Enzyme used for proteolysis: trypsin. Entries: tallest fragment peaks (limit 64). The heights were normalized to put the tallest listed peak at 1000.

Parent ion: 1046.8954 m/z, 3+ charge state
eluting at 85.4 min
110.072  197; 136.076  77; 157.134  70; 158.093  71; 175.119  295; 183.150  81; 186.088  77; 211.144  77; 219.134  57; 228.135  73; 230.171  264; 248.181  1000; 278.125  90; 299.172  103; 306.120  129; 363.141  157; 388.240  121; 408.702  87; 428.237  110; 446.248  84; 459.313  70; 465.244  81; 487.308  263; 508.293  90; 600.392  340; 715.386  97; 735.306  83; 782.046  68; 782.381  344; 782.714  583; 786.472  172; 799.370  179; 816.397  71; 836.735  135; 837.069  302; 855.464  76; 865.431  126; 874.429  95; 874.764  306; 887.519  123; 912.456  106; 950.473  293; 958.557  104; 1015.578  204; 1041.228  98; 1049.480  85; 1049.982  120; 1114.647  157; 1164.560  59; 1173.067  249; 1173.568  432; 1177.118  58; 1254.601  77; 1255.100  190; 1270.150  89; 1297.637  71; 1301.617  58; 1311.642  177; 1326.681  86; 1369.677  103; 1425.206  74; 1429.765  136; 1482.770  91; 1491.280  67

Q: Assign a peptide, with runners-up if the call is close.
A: [+229.1629]-GTVIWTAGVSNNPLLSQLEIPASDRDR (0.99)

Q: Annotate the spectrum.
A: 158.093 [y1-NH3], 175.119 [y1], 228.135 [int(AGV)], 230.171 [cleaved tag], 388.240 [b2], 408.702 [y7²⁺], 428.237 [y3-H2O], 446.248 [y3], 459.313 [a3], 465.244 [y8²⁺], 487.308 [b3], 600.392 [b4], 786.472 [b5], 799.370 [y7-NH3], 816.397 [y7], 855.464 [y15²⁺], 887.519 [b6], 912.456 [y8-NH3], 958.557 [b7], 1015.578 [b8], 1041.228 [parent-NH3³⁺], 1114.647 [b9], 1177.118 [y22²⁺], 1270.150 [y23²⁺], 1326.681 [y24²⁺], 1369.677 [y12-NH3], 1429.765 [b12]